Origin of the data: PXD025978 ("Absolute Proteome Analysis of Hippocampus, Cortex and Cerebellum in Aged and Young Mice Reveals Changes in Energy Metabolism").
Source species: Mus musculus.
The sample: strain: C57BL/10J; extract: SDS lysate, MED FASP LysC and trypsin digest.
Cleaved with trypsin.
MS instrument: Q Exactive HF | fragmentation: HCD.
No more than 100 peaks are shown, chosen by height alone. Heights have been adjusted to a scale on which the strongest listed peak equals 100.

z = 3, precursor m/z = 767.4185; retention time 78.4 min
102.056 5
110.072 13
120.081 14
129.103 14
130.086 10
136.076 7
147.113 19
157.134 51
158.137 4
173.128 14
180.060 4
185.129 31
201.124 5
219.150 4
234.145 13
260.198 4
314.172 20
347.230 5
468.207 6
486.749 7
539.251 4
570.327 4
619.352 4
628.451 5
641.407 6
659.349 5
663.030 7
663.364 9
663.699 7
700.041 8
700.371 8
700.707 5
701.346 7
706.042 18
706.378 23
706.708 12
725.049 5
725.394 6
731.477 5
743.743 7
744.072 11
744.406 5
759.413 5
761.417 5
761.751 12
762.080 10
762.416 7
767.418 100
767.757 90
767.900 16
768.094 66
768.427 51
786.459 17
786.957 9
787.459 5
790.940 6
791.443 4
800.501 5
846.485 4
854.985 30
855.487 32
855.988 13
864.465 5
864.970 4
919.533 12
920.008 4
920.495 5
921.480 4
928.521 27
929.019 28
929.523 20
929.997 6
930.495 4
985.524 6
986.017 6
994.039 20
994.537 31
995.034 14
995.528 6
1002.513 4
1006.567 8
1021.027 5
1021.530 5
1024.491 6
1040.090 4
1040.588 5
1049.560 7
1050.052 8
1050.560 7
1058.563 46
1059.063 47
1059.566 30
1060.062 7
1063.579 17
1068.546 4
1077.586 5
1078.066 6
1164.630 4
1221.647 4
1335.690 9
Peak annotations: 147.11 = y1, 260.20 = y2, 628.45 = y5, 800.50 = y7, 786.46 = y14^2, 854.99 = y15^2, 928.52 = y16^2, 994.04 = y17^2, 663.03 = y17^3, 1058.56 = y18^2, 706.04 = y18^3, 743.74 = y19^3, 185.13 = b2, 314.17 = b3, 701.35 = b12^2, 1021.03 = b18^2, 129.10 = y1-H2O, 130.09 = y1-NH3, 920.01 = y16-NH3^2, 985.52 = y17-NH3^2, 1049.56 = y18-H2O^2, 157.13 = a2, 761.42 = parent-H2O^3, 761.75 = parent-NH3^3, 767.42 = parent^3, 102.06 = Imm-E, 110.07 = Imm-H, 120.08 = Imm-F, 158.14 = a2 13C, 663.36 = y17^3 13C, 663.70 = y17^3 13C2, 706.38 = y18^3 13C, 706.71 = y18^3 13C2, 744.07 = y19^3 13C, 744.41 = y19^3 13C2, 762.08 = parent-NH3^3 13C, 762.42 = parent-NH3^3 13C2, 767.76 = parent^3 13C, 768.09 = parent^3 13C2, 768.43 = parent^3 13C3, 786.96 = y14^2 13C, 787.46 = y14^2 13C2, 855.49 = y15^2 13C, 855.99 = y15^2 13C2, 929.02 = y16^2 13C, 929.52 = y16^2 13C2, 986.02 = y17-NH3^2 13C, 994.54 = y17^2 13C, 995.03 = y17^2 13C2, 995.53 = y17^2 13C3, 1021.53 = b18^2 13C, 1059.06 = y18^2 13C, 1059.57 = y18^2 13C2, 1060.06 = y18^2 13C3
ID: AIEMFHFRGPSQVGDRLVLK (prob. 99%)
Mods: none | Monoisotopic mass: 2299.2259 Da | Mass error: +3.4 ppm | Cleavages seen: 11 of 19 | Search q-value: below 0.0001 | Residues the ladder does not order: F7-Q12, G14-D15, R16-V18